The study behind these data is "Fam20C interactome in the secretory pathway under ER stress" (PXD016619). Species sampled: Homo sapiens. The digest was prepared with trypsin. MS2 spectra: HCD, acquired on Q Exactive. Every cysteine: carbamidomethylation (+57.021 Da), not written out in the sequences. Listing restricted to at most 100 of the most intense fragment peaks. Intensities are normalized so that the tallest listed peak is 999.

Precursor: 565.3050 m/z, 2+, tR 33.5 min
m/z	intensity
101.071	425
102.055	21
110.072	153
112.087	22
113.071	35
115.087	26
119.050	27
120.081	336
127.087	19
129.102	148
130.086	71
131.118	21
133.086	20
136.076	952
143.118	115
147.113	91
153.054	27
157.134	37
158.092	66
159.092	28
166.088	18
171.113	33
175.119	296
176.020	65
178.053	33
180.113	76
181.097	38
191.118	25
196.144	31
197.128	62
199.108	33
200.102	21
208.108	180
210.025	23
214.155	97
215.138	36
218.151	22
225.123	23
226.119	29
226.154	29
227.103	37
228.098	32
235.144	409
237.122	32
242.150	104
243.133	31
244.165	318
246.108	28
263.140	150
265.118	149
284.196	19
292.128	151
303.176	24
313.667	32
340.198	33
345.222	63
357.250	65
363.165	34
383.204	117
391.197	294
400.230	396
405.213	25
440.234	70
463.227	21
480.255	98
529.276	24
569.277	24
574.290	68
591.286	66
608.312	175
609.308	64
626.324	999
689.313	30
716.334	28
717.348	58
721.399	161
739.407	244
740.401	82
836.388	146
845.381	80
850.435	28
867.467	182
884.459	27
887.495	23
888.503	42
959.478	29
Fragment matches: 101.07 [imm. Q], 102.06 [imm. E], 112.09 [imm. R-NH3], 136.08 [imm. Y], 158.09 [y1-NH3], 175.12 [y1], 199.11 [int(PE-CO)], 214.16 [int(QL-CO)], 226.12 [int(PGA)], 227.10 [int(PE)], 235.14 [a2], 242.15 [int(QL)], 263.14 [b2], 292.13 [int(YQ)], 303.18 [y3], 313.67 [y6²⁺], 383.20 [y4-NH3], 391.20 [b3], 400.23 [y4], 405.21 [int(YQL)], 529.28 [y5], 608.31 [y6-H2O], 626.32 [y6], 721.40 [y7-H2O], 739.41 [y7], 850.44 [y8-NH3], 867.47 [y8], 884.46 [b8]
Peptide call: VYQLPEPGAR
Confidence: confident
Error: +2.4 ppm; Intensity explained: 60%; From protein: Kelch-like protein 26 (KLHL26, Q53HC5); Species: Homo sapiens; Measured neutral mass: 1128.595 Da